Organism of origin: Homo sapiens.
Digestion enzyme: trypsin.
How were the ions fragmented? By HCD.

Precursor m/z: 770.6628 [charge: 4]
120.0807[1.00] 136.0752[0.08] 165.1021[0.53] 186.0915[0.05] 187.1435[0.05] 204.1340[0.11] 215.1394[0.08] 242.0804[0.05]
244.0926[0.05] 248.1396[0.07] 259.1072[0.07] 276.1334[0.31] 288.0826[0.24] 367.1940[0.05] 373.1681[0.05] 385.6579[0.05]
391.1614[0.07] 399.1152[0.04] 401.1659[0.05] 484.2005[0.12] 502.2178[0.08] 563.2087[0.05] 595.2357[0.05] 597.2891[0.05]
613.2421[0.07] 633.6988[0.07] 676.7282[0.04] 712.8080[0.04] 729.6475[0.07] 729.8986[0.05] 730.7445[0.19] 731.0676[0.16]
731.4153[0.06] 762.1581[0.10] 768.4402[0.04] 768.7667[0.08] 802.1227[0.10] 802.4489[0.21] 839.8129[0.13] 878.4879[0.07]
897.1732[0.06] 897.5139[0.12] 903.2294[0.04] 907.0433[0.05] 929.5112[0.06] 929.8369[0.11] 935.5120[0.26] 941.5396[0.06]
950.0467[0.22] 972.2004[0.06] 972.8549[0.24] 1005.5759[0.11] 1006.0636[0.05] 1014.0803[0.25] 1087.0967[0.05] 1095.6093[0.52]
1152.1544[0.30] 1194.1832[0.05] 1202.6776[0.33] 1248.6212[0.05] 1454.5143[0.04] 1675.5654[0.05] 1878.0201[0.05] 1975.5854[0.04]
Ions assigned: y2 at 204.1340, y3 at 367.1940, y17 2+ at 950.0467, y17 3+ at 633.6988, y18 2+ at 1014.0803, y19 2+ at 1095.6093, y19 3+ at 730.7445, y20 2+ at 1152.1544, y20 3+ at 768.4402, y21 2+ at 1202.6776, y21 3+ at 802.1227, y22 3+ at 839.8129, y24 3+ at 897.1732, y25 3+ at 935.5120, b2 at 276.1334, b3 at 391.1614, b5 at 563.2087, y16-H2O 2+ at 897.5139, y17-NH3 2+ at 941.5396, y18-NH3 2+ at 1005.5759, y19-NH3 2+ at 1087.0967, y21-NH3 2+ at 1194.1832, b2-NH3 at 259.1072, a2 at 248.1396, LT-CO internal at 187.1435, LT internal at 215.1394, QD internal at 244.0926, DGD internal at 288.0826, DGDL internal at 401.1659, imm. F at 120.0807, imm. Y at 136.0752
Proposed sequence: FQDGDLTLYQSNTILRHLGRTLGLYGK (prob. 90%)
Chemical formula: C138H219N39O41; Observed mass: 3078.622 Da